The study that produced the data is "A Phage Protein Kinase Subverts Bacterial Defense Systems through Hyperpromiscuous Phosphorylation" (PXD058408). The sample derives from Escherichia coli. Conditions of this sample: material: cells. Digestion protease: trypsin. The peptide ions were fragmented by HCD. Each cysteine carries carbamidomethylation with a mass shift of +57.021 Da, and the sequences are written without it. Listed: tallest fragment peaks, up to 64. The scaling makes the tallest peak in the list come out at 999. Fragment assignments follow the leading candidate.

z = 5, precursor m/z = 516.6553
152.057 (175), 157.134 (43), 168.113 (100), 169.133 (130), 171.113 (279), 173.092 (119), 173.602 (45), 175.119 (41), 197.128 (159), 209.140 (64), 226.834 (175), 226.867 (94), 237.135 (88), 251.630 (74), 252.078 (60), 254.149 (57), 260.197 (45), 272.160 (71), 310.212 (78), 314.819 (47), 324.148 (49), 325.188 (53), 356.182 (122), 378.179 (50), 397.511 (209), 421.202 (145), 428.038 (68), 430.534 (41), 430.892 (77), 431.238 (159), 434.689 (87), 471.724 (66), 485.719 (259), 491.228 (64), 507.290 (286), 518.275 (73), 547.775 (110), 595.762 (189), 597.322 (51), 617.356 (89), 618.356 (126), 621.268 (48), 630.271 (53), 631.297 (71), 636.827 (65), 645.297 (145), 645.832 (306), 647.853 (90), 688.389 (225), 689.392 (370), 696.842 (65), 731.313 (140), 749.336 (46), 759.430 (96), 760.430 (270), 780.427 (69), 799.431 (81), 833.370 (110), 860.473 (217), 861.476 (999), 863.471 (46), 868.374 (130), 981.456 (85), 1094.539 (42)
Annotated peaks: 378.179: y3 +CAK | 630.271: y5 +DH | 731.313: y6 +T | 868.374: y7 +H | 434.689: y7^2 | 981.456: y8 +L | 491.228: y8^2 | 1094.539: y9 +I | 547.775: y9^2 | 645.832: y11^2 +PV | 430.892: y11^3 | 237.135: b2 +HV | 251.630: b4^2 +HQ | 833.370: b7 +MAE | 485.719: b8^2 +H | 324.148: b8^3 | 595.762: b10^2 +YG | 397.511: b10^3 | 645.297: b11^2 +V | 430.534: b11^3 | 636.827: y11-18^2 | 356.182: b3-18 | 209.140: a2 | 254.149: GVP internal | 310.212: PVI internal
Best hit: HVHQMAEHYGVPVILHTDHCAK
Probability: 0.99
PTMs: only the fixed ones
Calculated mass: 2578.2322 Da
Error: +3.1 ppm
Intensity explained: 33%
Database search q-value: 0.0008
Species: Escherichia coli
Neutral mass: 2578.240 Da
Cleavage: one end was not made by the enzyme